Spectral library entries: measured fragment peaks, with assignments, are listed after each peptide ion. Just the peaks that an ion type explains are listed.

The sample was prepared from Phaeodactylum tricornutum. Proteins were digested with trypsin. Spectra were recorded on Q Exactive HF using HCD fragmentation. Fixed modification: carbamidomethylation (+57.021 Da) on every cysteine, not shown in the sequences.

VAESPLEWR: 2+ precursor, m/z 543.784
102.055=0.239 "immonium E" / 143.118=0.618 "a2+" / 159.092=0.211 "immonium W" / 171.113=0.552 "b2+" / 175.119=1.000 "y1+" / 361.197=0.365 "y2+"
700.378=0.429 "y5+" / 787.408=0.360 "y6+" / 916.449=0.297 "y7+" / 987.486=0.245 "y8+"
Confidence: 0.99

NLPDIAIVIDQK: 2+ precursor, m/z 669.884
129.102=0.476 "y1-H2O+" / 130.086=0.103 "y1-NH3+" / 147.112=0.340 "y1+" / 200.139=1.000 "a2+" / 228.134=0.128 "b2+" / 257.160=0.099 "y2-H2O+"
258.144=0.240 "y2-NH3+" / 275.171=0.107 "y2+" / 326.170=0.249 "internal LPD" / 390.197=0.115 "y3+" / 397.209=0.514 "internal PDIA" / 503.279=0.116 "y4+"
510.292=0.247 "internal PDIAI" / 602.347=0.117 "y5+" / 715.429=0.096 "y6+" / 786.482=0.172 "y7+" / 1111.639=0.102 "y10+"
Confidence: 0.99